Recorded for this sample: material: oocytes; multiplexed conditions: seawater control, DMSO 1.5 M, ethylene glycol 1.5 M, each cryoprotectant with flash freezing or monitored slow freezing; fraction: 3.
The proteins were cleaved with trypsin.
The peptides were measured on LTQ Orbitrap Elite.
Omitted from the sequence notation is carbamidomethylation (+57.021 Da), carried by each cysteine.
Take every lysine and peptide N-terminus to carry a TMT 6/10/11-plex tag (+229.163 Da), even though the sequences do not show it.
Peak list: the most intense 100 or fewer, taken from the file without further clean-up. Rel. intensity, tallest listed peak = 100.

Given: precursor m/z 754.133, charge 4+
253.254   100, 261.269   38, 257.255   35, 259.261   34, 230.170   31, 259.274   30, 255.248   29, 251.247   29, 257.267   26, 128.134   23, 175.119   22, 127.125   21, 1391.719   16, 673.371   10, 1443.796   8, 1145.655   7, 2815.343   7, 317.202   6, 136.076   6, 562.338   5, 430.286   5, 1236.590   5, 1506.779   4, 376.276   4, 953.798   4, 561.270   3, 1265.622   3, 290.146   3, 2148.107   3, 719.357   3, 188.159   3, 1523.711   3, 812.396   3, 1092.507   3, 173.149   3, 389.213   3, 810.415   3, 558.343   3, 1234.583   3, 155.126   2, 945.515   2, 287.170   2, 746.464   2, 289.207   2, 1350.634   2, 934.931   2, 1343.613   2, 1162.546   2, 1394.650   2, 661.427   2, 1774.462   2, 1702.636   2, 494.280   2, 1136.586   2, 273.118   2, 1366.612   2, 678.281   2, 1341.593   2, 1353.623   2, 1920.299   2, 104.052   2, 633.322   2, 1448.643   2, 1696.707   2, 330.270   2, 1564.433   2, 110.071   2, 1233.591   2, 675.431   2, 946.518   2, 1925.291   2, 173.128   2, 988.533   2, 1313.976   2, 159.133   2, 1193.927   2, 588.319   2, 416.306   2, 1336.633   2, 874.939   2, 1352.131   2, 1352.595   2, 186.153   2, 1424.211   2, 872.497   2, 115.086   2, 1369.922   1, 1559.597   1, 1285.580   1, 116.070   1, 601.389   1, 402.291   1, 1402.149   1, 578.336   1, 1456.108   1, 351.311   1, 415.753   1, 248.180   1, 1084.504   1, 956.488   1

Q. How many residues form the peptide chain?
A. It contains 19 residues.

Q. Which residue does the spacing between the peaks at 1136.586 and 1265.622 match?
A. Gap: 129.036 | Match: glutamate (E) | Residue mass: 129.043

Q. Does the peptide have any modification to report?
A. No modifications to list.

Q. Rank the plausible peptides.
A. SIQDKDMDVEEETKCEVDR (confident)

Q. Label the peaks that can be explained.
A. 104.052: immonium M; 127.125: reporter ion; 128.134: reporter ion; 175.119: y1; 230.170: cleaved tag; 273.118: y2-NH3; 289.207: a1; 290.146: y2; 317.202: b1; 389.213: y3; 402.291: a2; 430.286: b2; 558.343: b3; 633.322: y8^2; 673.371: b4; 678.281: y5; 810.415: b10^2; 874.939: b11^2; 934.931: y13^2; 1136.586: y7; 1145.655: b6; 1162.546: y15-NH3^2; 1265.622: y8; 1391.719: b8; 1394.650: y9; 1523.711: y10

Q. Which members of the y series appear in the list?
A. y1, y2, y3, y5, y7, y8, y9, y10 and y13.

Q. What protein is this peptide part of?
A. Poly [ADP-ribose] polymerase (MGAL_10B032600, A0A8B6CYA7), residues 1466 to 1484.